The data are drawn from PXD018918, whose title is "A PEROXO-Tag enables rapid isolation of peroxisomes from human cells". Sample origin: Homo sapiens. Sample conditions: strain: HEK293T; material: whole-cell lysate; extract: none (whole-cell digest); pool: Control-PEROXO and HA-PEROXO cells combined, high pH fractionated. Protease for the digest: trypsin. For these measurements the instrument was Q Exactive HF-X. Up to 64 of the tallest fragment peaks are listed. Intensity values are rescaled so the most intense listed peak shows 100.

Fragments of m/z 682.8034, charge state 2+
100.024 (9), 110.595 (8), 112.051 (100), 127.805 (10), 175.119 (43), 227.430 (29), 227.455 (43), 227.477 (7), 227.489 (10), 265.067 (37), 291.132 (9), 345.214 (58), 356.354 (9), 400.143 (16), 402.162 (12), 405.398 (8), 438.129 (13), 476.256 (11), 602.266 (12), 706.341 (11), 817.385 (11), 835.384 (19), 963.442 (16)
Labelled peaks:
345.214,y3
476.256,y4
706.341,y6
835.384,y7
963.442,y8
402.162,b4
817.385,y7-H2O
Potential peptides: {"TGDQQEETMPTK": "90%"}
Calculated monoisotopic mass: 1363.5926 Da | Precursor mass error: -0.2 ppm | Bonds covered: 5 of 11 | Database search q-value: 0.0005 | Order not fixed by the main ion series: T1-Q4, E7-T8, P10-K12